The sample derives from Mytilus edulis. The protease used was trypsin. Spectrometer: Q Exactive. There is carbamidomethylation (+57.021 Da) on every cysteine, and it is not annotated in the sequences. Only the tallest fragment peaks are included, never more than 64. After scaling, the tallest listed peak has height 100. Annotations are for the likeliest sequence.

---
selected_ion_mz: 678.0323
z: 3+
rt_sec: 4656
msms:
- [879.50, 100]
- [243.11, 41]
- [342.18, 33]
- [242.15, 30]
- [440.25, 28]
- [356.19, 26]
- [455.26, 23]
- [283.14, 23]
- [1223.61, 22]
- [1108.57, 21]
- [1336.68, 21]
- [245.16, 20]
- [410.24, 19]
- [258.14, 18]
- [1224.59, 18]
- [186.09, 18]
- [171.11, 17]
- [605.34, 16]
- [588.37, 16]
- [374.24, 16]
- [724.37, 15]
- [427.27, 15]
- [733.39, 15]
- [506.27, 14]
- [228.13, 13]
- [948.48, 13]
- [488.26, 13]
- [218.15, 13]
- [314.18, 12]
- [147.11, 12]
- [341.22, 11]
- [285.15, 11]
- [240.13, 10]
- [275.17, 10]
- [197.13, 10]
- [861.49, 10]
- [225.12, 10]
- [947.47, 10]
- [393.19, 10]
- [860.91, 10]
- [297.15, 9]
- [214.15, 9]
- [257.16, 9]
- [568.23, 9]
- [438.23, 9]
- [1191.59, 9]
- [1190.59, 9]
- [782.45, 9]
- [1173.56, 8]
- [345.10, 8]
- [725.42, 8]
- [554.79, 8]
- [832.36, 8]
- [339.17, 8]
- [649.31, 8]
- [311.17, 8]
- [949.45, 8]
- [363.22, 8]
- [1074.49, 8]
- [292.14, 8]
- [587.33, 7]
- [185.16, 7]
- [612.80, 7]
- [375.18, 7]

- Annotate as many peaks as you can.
  147.11: y1 +K, 275.17: y2 +Q, 374.24: y3 +V, 588.37: y5 +TI, 725.42: y6 +H, 363.22: y6^2+, 782.45: y7 +G, 879.50: y8 +P, 440.25: y8^2+, 1108.57: y11 +GGD, 554.79: y11^2+, 1223.61: y12 +D, 1336.68: y13 +L, 171.11: b2 +IG, 228.13: b3 +G, 356.19: b4 +Q, 455.26: b5 +V, 257.16: y2-H2O, 258.14: y2-NH3, 861.49: y8-H2O, 724.37: y14-NH3^2+, 339.17: b4-NH3, 438.23: b5-NH3, 427.27: a5, 186.09: GQ internal, 214.15: IQ-CO internal, 242.15: IQ internal, 243.11: GGQ internal, 285.15: GQV internal, 292.14: PGH internal, 341.22: QVI internal, 342.18: GGQV internal, 345.10: DGGD internal, 393.19: PGHT internal, 506.27: PGHTI internal

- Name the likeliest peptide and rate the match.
    IGGQVIQLDGGDPGHTIVQK	0.99

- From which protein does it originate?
  UspA domain-containing protein (MEDL_44976, A0A8S3TFG0), residues 94 to 113 (shared; other genes: 1).